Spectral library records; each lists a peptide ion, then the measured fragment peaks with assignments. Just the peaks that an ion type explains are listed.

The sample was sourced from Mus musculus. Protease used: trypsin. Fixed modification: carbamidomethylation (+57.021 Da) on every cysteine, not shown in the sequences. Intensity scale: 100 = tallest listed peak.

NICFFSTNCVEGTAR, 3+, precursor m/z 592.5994
120.081 34 immonium F
133.043 29 immonium C(cam)
158.092 6 y1-NH3
175.119 30 y1
200.139 60 a2
228.134 17 b2
246.155 6 y2
280.111 18 internal CF-CO
308.106 18 internal CF
388.164 18 b3
404.225 49 y4
455.173 11 internal CFF
515.257 15 y5-H2O
516.245 6 y5-NH3
533.267 100 y5
535.232 8 b4
632.336 38 y6
682.304 6 b5
792.366 20 y7
906.406 10 y8
Assignment confidence: 99%

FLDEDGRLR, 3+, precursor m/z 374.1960
120.081 100 immonium F
175.119 21 y1
217.082 5 internal DE-CO
233.165 17 a2
245.077 3 internal DE
251.166 34 y4++
288.202 4 y2
308.679 9 y5++
364.196 4 y6-H2O++
422.199 3 y7-NH3++
430.714 47 y7++
484.299 4 y4-NH3
487.256 36 y8++
599.326 7 y5-NH3
728.371 3 y6-NH3
843.398 3 y7-NH3
Assignment confidence: 99%

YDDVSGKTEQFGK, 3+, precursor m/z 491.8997
101.071 13 immonium Q
120.081 33 immonium F
129.102 63 y1-H2O
136.076 100 immonium Y
147.112 14 y1
187.107 15 y2-NH3
204.134 12 y2
251.101 8 a2
540.787 8 y10++
598.304 14 y11++
655.816 16 y12++
709.354 14 y6
894.470 8 y8
981.501 18 y9
Assignment confidence: 99%

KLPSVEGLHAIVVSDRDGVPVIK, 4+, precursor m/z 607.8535
110.072 10 immonium H
129.102 100 y1-H2O
130.086 12 y1-NH3
147.113 20 y1
157.097 4 internal GV
167.081 5 internal PS-H2O
185.092 8 internal PS
197.129 4 internal VP
224.176 7 b2-H2O
242.186 10 b2
260.197 11 y2
413.202 4 internal PSVE
456.318 9 y4
547.558 7 y21++++
547.808 9 y21++++ 13C
642.371 4 y12++
668.385 5 y19+++
697.392 9 y20+++
698.912 4 y13++
729.743 33 y21+++
734.430 7 y14++
802.960 9 y15++
888.014 7 y17++
952.536 7 y18++
1045.584 7 y20++
Assignment confidence: 99%